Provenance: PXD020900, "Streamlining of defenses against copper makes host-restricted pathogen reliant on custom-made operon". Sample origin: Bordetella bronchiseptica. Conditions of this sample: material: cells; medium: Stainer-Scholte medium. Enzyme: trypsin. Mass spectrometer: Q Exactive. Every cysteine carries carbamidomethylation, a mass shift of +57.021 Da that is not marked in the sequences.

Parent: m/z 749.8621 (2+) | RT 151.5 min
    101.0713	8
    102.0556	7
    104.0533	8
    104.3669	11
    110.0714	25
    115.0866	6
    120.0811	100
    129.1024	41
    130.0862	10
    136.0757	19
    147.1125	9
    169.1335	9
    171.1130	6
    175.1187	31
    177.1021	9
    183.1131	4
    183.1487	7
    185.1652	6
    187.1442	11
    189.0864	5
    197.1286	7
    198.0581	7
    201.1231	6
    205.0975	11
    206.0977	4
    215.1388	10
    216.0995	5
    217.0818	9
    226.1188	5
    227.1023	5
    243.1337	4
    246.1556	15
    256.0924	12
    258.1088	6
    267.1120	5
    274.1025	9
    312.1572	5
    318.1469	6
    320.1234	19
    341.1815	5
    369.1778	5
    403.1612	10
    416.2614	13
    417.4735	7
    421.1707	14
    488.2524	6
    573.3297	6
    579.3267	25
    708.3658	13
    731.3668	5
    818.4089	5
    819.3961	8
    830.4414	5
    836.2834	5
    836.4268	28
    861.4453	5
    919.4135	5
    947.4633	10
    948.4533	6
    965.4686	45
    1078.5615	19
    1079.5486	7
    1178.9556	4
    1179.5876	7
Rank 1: FGDTLEQEYGIAR
Confidence: 99%
Modified residues: none
Formula: C66H99N17O23
Calculated mass: 1497.7100 Da
Precursor error: -0.2 ppm
Intensity explained: 66%
Bonds covered: 10 of 12
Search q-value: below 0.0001
Source protein: N-acetyltransferase YedL (L490_4162, A0ABR4RII4)
Protein positions: 154-166
Order taken from the database: F1-G2, G10-I11
Fragment ions: 175.1187 y1; 246.1556 y2; 416.2614 y4; 579.3267 y5; 708.3658 y6; 836.4268 y7; 965.4686 y8; 1078.5615 y9; 1179.5876 y10; 205.0975 b2; 320.1234 b3; 421.1707 b4; 818.4089 y7-18; 819.3961 y7-17; 947.4633 y8-18; 403.1612 b4-18; 177.1021 a2; 171.1130 internal GI; 187.1442 internal TL-28; 189.0864 internal DT-28; 197.1286 internal TL-18; 215.1388 internal TL; 217.0818 internal DT; 243.1337 internal LE; 256.0924 internal GDT-18; 258.1088 internal EQ; 274.1025 internal GDT; 101.0713 imm. Q; 102.0556 imm. E; 120.0811 imm. F; 136.0757 imm. Y